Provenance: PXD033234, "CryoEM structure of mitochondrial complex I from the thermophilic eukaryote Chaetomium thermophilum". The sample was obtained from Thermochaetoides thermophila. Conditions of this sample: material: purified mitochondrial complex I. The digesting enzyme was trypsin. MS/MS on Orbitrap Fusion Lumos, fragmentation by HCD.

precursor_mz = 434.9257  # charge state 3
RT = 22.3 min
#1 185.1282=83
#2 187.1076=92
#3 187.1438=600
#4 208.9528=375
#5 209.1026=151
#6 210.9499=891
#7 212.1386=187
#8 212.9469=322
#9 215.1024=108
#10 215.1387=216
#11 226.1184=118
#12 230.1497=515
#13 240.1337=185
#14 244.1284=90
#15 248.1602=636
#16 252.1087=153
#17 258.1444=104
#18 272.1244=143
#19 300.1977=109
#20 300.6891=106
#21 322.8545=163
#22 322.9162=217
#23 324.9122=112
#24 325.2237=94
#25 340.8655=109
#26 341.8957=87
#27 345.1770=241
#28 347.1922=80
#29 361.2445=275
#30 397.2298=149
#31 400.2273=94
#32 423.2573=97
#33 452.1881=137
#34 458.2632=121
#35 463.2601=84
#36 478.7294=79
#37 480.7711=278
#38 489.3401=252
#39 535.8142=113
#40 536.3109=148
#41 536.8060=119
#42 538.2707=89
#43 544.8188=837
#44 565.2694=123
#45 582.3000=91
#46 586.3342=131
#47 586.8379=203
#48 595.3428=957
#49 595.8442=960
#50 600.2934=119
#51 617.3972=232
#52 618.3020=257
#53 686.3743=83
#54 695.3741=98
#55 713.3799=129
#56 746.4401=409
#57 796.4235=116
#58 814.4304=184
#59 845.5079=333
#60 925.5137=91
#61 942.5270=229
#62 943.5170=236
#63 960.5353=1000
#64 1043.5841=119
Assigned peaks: y2+ (248.16), y3+ (361.24), y4+ (489.34), y5+ (617.40), y6+ (746.44), y7+ (845.51), y7++ (423.26), y8+ (960.54), y8++ (480.77), y9++ (544.82), y10++ (595.34), y10+++ (397.23), b2+ (215.14), b4+ (458.26), b6+ (686.37), b7+ (814.43), b8+ (942.53), y2-H2O+ (230.15), y5-H2O++ (300.20), y5-NH3++ (300.69), y8-NH3+ (943.52), y9-H2O++ (535.81), y9-NH3++ (536.31), y10-H2O++ (586.33), b3-H2O+ (325.22), b7-H2O+ (796.42), a2+ (187.14), internal DV-CO (187.11), internal DV (215.10), internal KD (244.13), internal TKD (345.18), y10++ 13C (595.84)
Best hit: ITKDVEQKITK
Certainty: firm, 99%
Not ruled out: n/a
Calculated mass: 1301.7555 Da
Precursor error: -0.1 ppm
Cleavages seen: 9 of 10
Protein match: Lon protease homolog, mitochondrial (PIM1, G0S8D7)
Stretches of unproven order: T10-K11